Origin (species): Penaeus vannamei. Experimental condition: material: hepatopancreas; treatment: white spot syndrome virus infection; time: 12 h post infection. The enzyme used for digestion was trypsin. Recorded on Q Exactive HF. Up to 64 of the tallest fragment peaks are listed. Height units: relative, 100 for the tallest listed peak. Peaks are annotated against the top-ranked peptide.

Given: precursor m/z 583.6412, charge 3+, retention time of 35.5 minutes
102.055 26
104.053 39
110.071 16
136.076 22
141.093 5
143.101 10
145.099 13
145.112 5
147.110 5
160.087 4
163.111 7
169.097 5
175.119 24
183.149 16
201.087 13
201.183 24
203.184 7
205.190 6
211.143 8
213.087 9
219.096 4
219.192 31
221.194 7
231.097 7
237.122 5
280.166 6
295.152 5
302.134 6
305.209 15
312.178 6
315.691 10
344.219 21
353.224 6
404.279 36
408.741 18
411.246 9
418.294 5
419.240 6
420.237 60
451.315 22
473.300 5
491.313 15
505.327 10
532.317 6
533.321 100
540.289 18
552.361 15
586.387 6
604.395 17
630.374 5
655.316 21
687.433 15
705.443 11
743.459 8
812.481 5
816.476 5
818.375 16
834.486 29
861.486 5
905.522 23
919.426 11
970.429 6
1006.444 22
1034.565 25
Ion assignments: 533.321: b2 | 420.237: b1 | 102.055: imm. E | 175.119: y1 | 136.076: imm. Y | 1006.444: y8 | 655.316: y5 | 540.289: y4 | 818.375: y6 | 110.071: imm. H | 919.426: y7 | 505.327: a2 | 411.246: y3 | 743.459: b4 | 312.178: y2 | 812.481: b5-H2O | 630.374: b3 | 295.152: y2-NH3
Peptide candidates:
  [iTRAQ8plex]-DLPLSTYDEVHR (prob. 0.99)
Calculated mass: 1747.9048 Da | Precursor mass error: -1.7 ppm | Bonds covered: 11 of 11 | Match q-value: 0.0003 | From protein: protein-tyrosine-phosphatase (C7M84_024703, A0A423U076) | Position in protein: 598-609 | Taxon: Penaeus vannamei | Observed mass: 1747.902 Da